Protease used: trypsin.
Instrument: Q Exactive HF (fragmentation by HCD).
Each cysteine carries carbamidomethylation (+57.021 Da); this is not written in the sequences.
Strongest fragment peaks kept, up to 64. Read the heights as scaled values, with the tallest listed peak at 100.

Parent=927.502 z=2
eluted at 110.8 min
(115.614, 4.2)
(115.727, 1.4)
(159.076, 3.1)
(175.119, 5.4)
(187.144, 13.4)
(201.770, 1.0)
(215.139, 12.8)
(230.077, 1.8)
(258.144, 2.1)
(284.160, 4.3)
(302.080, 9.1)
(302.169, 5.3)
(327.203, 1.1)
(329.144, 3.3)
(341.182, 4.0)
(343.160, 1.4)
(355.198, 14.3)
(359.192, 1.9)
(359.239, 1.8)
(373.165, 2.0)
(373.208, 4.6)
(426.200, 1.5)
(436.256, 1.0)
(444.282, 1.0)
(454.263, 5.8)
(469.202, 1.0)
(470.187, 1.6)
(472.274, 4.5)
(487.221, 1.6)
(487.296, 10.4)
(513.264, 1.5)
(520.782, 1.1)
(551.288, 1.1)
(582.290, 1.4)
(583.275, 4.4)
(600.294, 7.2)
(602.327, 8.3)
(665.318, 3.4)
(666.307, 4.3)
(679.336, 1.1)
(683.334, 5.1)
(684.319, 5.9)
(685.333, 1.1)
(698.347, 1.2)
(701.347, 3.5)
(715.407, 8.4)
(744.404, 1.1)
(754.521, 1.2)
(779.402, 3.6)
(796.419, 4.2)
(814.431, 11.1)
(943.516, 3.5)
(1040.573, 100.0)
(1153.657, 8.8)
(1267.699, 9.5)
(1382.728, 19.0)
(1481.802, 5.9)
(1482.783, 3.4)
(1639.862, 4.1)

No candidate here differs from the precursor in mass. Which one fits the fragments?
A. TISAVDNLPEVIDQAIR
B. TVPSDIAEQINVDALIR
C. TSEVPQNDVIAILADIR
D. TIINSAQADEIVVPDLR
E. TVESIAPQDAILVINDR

A fits best. Tally of matched b and y ions: 19 for A, 1 for B, 1 for C, 3 for D and 1 for E.

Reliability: 99%
Fragment matches:
  1040.573 y(9)
  1382.728 y(12)
  355.198 b(4)-H2O
  187.144 a(2)
  215.139 b(2)
  814.431 b(8)
  487.296 y(4)
  1267.699 y(11)
  1153.657 y(10)
  715.407 y(6)
  602.327 y(5)
  684.319 b(7)-NH3
  1481.802 y(13)
  454.263 b(5)-H2O
  175.119 y(1)
  302.169 b(3)
  683.334 b(7)-H2O
  373.208 b(4)
  472.274 b(5)
  284.160 b(3)-H2O
  796.419 b(8)-H2O
  1639.862 y(15)
  943.516 y(8)
  701.347 b(7)
  329.144 internal VDN
  159.076 internal SA
  258.144 internal SAV
  359.239 y(3)
  230.077 internal DN
  343.160 internal DNL
  520.782 y(9)^2+
  444.282 a(5)